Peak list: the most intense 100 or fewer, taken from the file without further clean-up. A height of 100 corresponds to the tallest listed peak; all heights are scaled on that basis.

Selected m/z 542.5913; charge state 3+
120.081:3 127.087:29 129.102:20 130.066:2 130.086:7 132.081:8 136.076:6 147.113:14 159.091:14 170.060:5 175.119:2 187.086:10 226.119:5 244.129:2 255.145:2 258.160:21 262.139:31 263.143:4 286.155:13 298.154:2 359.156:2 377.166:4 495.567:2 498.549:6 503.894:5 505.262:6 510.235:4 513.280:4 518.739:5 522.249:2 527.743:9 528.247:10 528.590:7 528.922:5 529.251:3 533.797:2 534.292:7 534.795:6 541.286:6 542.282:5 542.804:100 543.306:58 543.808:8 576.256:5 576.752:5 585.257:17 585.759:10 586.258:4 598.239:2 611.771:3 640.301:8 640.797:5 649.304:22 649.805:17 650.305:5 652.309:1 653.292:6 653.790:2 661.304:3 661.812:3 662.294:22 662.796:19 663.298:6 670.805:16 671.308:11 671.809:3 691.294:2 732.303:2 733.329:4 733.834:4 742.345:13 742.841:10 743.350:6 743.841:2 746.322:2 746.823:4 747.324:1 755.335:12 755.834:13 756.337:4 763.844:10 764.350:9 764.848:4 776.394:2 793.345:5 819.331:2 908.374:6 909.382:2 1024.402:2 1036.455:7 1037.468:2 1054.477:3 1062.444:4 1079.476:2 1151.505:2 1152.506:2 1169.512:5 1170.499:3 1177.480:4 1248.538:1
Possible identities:
#1 (carb)-VWKDYDRDKDDK (firm)
Modifications: carbamylation on the N-terminus | Chemical formula: C70H104N20O25 | Calculated monoisotopic mass: 1624.7481 Da | Mass error: +2.4 ppm | Matched intensity: 34% | Source protein: Reticulocalbin-1 (RCN1, Q15293) | Protein positions: 123-134 | Measured neutral mass: 1624.752 Da | Order not shown by the fragments: Y5-D6, R7-D8
Peak assignments: 129.102 y1-H2O, 130.086 y1-NH3, 136.076 Y immonium, 147.113 y1, 159.091 W immonium, 244.129 y2-H2O, 262.139 y2, 263.143 y2 isotope, 359.156 y3-H2O, 377.166 y3, 505.262 y4, 518.739 y8-H2O++, 527.743 y8++, 528.247 y8++ isotope, 576.256 y9-H2O++, 576.752 y9-H2O++ isotope, 585.257 y9++, 585.759 y9++ isotope, 586.258 y9++ 2nd isotope, 640.301 y10-H2O++, 640.797 y10-H2O++ isotope, 649.304 y10++, 649.805 y10++ isotope, 650.305 y10++ 2nd isotope, 733.329 y11-H2O++, 733.834 y11-NH3++, 742.345 y11++, 742.841 y11++ isotope, 776.394 y6, 1054.477 y8, 1151.505 y9-H2O, 1152.506 y9-H2O isotope, 1169.512 y9

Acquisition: The sample comes from Homo sapiens. Conditions of this sample: strain: LoVo. Proteins were proteolysed with trypsin. Fragmentation | HCD.